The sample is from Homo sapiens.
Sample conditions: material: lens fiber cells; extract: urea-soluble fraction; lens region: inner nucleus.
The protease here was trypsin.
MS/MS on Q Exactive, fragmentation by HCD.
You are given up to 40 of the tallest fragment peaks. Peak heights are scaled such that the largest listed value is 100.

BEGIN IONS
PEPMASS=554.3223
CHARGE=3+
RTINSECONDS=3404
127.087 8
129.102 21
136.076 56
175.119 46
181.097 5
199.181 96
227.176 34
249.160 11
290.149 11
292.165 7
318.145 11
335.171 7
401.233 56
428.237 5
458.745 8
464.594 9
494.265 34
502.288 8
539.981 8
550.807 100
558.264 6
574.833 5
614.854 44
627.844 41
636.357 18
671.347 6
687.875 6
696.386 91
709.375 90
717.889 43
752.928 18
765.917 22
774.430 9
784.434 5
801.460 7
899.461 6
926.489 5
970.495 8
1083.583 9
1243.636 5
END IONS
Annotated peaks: 136.076 Y immonium; 175.119 y1; 199.181 a2; 227.176 b2; 290.149 y2; 335.171 internal YK(+43.01); 401.233 y6^2; 428.237 y3-18; 458.745 y7^2; 494.265 y8^2; 550.807 y9^2; 558.264 y4-17; 627.844 y10-17^2; 636.357 y10^2; 671.347 y5-17; 709.375 y11-17^2; 717.889 y11^2; 765.917 y12-17^2; 774.430 y12^2; 784.434 y6-17; 801.460 y6; 899.461 y7-17; 970.495 y8-17; 1083.583 y9-17
Sequence: LLYK(+43.01)LADLIERDR - 0.85 / none of these - 0.15
Error: +8.6 ppm
Matched intensity: 74%
Cleavages seen: 9 of 12
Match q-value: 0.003
Protein match: Aldehyde dehydrogenase 1A1 (ALDH1A1, P00352)
Protein positions: 88-100
Organism: Homo sapiens
Residues whose order the peaks leave open: L8-R11